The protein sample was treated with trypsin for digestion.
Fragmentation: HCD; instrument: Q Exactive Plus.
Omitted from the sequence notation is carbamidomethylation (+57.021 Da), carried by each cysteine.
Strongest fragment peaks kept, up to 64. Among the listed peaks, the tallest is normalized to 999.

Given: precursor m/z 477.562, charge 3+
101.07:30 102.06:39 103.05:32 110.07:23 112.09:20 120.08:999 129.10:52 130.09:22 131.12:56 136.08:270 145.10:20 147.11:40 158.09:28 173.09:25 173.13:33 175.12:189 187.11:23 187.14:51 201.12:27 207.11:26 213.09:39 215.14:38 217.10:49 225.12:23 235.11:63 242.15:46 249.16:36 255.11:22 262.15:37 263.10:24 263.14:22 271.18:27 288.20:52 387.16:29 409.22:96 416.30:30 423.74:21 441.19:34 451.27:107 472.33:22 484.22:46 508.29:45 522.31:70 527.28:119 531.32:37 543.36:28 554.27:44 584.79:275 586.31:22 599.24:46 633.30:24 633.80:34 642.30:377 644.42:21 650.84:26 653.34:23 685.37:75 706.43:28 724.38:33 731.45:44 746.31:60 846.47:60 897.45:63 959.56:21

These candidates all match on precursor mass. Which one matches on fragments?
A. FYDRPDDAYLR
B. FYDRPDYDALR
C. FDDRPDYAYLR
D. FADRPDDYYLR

C, namely FDDRPDYAYLR.

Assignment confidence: 0.99
Labelled peaks: 120.08 [F immonium], 642.30 [y10²⁺], 584.79 [y9²⁺], 136.08 [Y immonium], 175.12 [y1], 527.28 [y8²⁺], 451.27 [y3], 685.37 [y5], 522.31 [y4], 897.45 [y7], 235.11 [a2], 746.31 [b6], 288.20 [y2], 484.22 [internal DDRP], 213.09 [internal PD], 633.80 [y10-NH3²⁺], 387.16 [internal DDR], 158.09 [y1-NH3], 271.18 [y2-NH3], 263.10 [b2], 633.30 [y10-H2O²⁺], 112.09 [R-NH3 immonium]